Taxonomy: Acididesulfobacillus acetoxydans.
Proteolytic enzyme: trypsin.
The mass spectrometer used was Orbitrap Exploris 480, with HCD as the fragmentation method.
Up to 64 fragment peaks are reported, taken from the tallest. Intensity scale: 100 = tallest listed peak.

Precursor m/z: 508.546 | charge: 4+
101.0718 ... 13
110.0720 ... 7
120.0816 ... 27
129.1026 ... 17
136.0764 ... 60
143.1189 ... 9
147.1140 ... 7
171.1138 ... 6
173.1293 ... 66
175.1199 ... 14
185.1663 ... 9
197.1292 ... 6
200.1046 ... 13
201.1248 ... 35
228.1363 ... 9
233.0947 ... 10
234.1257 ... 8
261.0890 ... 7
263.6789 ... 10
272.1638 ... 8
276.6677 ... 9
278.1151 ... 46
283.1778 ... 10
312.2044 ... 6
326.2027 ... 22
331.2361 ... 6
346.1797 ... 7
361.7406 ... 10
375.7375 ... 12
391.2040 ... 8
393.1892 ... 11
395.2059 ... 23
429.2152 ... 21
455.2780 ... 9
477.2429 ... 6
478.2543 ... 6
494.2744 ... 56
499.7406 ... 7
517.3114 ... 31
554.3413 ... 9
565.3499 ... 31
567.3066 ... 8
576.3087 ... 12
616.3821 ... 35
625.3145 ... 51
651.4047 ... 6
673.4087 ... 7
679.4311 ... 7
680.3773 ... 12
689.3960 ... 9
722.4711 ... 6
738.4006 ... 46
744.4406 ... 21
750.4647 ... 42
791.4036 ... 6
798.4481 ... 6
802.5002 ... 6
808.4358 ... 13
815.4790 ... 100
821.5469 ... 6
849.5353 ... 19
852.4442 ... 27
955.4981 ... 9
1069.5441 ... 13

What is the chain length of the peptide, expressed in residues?
The peptide has 18 residues.

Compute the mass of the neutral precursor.
2030.155 Da, obtained as 4 × (m/z − 1.00728).

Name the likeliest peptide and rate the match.
VAQRVPVVINFQDPHLAK
Probability correct: 0.99
Competing matches: none in contention

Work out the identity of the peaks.
147.11 [y1], 331.24 [y3], 565.35 [y5], 283.18 [y5++], 680.38 [y6], 808.44 [y7], 955.50 [y8], 478.25 [y8++], 1069.54 [y9], 171.11 [b2], 455.28 [b4], 554.34 [b5], 651.40 [b6], 326.20 [b6++], 750.46 [b7], 375.74 [b7++], 849.54 [b8], 129.10 [y1-H2O], 201.12 [y2-NH3], 791.40 [y7-NH3], 143.12 [a2], 722.47 [a7], 101.07 [imm(Q)], 110.07 [imm(H)], 120.08 [imm(F)]
Likely interfering peptide: YNLMVGYR, charge 2, m/z 508.26; its peaks: 175.12 [y1], 278.12 [b2], 395.21 [y3], 494.27 [y4], 625.31 [y5], 738.40 [y6], 852.44 [y7]